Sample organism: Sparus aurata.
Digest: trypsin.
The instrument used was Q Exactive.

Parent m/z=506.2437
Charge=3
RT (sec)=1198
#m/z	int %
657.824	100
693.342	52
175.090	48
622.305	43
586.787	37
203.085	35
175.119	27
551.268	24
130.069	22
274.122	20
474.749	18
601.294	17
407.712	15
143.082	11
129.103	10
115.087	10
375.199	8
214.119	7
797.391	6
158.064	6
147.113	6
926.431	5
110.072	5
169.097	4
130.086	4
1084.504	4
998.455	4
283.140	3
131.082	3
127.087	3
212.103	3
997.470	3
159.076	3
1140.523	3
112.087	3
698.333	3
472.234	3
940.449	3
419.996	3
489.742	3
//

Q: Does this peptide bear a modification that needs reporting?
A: None.

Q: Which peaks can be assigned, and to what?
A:
m/z 175.12: y1
m/z 375.20: y3
m/z 601.29: y5
m/z 407.71: y7^2
m/z 472.23: y8^2
m/z 551.27: y10^2
m/z 586.79: y11^2
m/z 622.31: y12^2
m/z 657.82: y13^2
m/z 693.34: y14^2
m/z 203.09: b2
m/z 274.12: b3
m/z 797.39: y7-17
m/z 926.43: y8-17
m/z 997.47: y9-17
m/z 1084.50: y10-17
m/z 175.09: a2
m/z 115.09: int. AA-28
m/z 131.08: int. AS-28
m/z 143.08: int. AA
m/z 159.08: int. AS
m/z 214.12: int. AAA
m/z 112.09: R-17 immonium

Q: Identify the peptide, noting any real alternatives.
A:
1. MAAAASAEGRPEAER (firm, 99%)

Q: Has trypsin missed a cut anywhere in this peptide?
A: No site was missed.

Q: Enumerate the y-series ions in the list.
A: y1, y3, y5, y7, y8, y10, y11, y12, y13 and y14.